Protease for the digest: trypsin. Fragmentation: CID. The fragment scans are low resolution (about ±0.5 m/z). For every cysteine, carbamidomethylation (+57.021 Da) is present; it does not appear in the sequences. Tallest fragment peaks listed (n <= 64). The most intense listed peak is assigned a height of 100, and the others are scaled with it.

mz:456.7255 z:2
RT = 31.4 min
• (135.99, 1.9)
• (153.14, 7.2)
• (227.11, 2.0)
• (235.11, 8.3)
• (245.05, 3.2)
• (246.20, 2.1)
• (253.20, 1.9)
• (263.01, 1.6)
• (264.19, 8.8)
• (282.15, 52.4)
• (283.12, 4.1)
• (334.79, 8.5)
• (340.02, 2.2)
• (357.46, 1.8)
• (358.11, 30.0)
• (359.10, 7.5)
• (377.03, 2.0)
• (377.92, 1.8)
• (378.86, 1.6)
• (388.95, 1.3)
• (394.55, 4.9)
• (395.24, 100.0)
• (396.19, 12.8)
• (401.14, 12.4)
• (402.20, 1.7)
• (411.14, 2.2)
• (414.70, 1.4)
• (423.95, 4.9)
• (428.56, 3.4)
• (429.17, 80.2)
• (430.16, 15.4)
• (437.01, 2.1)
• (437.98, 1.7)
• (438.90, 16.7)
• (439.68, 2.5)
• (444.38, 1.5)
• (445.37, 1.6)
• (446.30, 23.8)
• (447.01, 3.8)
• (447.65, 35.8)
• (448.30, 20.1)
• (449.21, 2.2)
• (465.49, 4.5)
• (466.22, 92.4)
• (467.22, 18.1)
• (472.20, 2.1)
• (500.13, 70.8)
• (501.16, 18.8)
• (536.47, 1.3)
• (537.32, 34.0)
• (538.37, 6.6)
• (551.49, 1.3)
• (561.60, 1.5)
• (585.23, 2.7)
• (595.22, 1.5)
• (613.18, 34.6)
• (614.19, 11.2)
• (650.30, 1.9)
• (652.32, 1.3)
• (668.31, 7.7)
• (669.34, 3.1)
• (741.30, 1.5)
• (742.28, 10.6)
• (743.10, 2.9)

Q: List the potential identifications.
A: EDMAALEK(+6)
Estimated confidence: firm

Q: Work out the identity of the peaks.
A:
395.24,y_3+
466.22,y_4+
429.17,b_4-H2O+
500.13,b_5-H2O+
282.15,y_2+
447.65,precursor-H2O++
613.18,b_6-H2O+
537.32,y_5+
358.11,b_3-H2O+
501.16,b_5-H2O+ iso1
467.22,y_4+ iso1
430.16,b_4-H2O+ iso1
396.19,y_3+ iso1
614.19,b_6-H2O+ iso1
742.28,b_7-H2O+
264.19,y_2-H2O+
334.79,y_6++
668.31,y_6+
153.14,y_1+
538.37,y_5+ iso1
447.01,b_4+
245.05,b_2+
669.34,y_6+ iso1
743.10,b_7-H2O+ iso1
227.11,b_2-H2O+

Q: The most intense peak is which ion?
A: That peak, m/z 395.24, is y_3+: the last 3 residues (LEK), charge 1+.

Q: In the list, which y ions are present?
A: y1, y2, y3, y4, y5 and y6.

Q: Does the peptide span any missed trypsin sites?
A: Zero.

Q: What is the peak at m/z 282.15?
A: What appears at m/z 282.15 is y_2+, namely the last 2 residues (EK), charge 1+.